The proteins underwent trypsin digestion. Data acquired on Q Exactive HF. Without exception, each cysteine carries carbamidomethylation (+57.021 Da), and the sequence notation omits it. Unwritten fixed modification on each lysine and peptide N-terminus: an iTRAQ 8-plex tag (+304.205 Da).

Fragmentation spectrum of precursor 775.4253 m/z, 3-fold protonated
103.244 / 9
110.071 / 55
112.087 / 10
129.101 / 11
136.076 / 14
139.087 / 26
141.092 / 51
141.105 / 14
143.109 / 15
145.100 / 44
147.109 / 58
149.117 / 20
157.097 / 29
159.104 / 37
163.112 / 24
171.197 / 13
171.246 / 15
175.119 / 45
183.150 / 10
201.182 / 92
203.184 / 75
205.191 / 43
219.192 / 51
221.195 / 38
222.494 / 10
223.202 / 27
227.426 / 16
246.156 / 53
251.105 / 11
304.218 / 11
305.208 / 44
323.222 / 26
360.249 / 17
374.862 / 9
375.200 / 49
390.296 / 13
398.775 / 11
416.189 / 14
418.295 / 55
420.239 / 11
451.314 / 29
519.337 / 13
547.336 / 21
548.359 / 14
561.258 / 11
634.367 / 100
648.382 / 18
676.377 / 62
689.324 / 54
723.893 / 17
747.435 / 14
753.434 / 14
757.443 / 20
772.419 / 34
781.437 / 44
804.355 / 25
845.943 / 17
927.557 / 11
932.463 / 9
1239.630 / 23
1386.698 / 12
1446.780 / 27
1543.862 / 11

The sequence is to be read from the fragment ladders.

The precursor's neutral mass is 2323.254 Da, given m/z 775.4253 and charge 3+.

y ladder as read from the C-terminus, with water plus a proton (19.018) as the base:
y1 175.119: +156.101 = R
y2 246.156: +71.037 = A
y3 375.200: +129.044 = E
y5 561.258: +186.058 = a gap consistent with A + D, or E + G
y6 689.324: +128.066 = Q
y7 804.355: +115.031 = D
y 1446.780: +642.425 = an unassigned stretch
Interval from the last y ion to the full peptide (MH+): 877.48 = an unassigned stretch

b series, read from the N-terminus, beginning at a proton (1.007):
b1 418.295: +417.288 = L/I with the terminal +304.21
b2 519.337: +101.042 = T
b3 634.367: +115.030 = D
b4 781.437: +147.070 = F

Between the cleavages of b 781.437 and y 1446.780, by the precursor mass: 97.05 = P

Sequence with mass gaps: LTDFP[gap 642.425]DQ[gap 186.058]EAR. Each L may be isoleucine.

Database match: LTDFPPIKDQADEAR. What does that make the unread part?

642.425 Da is PIK(itraq8), whose residues add up to 642.437.
186.058 Da is AD, whose residues add up to 186.064.
Its calculated mass is 2323.263 Da, and the precursor gives 2323.254.

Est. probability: 0.99
What each peak is: 175.119 = y(1) | 246.156 = y(2) | 375.200 = y(3) | 561.258 = y(5) | 689.324 = y(6) | 804.355 = y(7) | 1446.780 = y(10) | 723.893 = y(10)^2 | 1543.862 = y(11) | 772.419 = y(11)^2 | 845.943 = y(12)^2 | 418.295 = b(1) | 519.337 = b(2) | 634.367 = b(3) | 781.437 = b(4) | 390.296 = a(1) | 112.087 = R-NH3 immonium